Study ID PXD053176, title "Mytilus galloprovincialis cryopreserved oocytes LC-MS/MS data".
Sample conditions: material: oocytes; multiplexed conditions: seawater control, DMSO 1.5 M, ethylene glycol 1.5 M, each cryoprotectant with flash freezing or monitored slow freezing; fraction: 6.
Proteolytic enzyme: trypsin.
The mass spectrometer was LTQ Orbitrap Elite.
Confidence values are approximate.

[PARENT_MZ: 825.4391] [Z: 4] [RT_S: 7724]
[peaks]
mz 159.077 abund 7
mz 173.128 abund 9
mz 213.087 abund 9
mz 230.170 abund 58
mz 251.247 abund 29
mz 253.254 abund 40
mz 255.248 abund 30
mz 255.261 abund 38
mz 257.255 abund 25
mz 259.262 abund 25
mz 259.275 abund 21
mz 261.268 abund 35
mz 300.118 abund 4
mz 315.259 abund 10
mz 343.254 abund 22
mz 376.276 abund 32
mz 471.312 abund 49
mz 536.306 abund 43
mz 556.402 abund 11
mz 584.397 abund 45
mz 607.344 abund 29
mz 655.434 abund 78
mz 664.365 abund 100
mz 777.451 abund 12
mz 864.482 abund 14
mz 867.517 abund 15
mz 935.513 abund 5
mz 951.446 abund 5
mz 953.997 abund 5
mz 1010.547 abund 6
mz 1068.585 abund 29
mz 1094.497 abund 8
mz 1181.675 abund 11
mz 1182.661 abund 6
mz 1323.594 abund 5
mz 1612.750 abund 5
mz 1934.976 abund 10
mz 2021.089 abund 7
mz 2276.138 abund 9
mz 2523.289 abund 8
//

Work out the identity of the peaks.
int. TG 159.077 | int. PD 213.087 | cleaved tag 230.170 | int. PDS 300.118 | a1 315.259 | b1 343.254 | y1 376.276 | b2 471.312 | y2 536.306 | a3 556.402 | b3 584.397 | y3 607.344 | b4 655.434 | y4 664.365 | y5 777.451 | y6 864.482 | b6 867.517 | y7 935.513 | b9 1068.585 | b10 1181.675 | b20-NH3 2276.138

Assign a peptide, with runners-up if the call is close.
[TMT6plex]-IQIAPDSGGLPDRPC[Carbamidomethyl]QLTGSAASIGAC[Carbamidomethyl]K[TMT6plex]
Estimated confidence: 0.99
Other candidates: none in contention

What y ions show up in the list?
y1, y2, y3, y4, y5, y6 and y7.

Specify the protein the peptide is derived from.
Far upstream element-binding protein (MGAL_10B027877, A0A8B6FWW3), residues 146 to 173.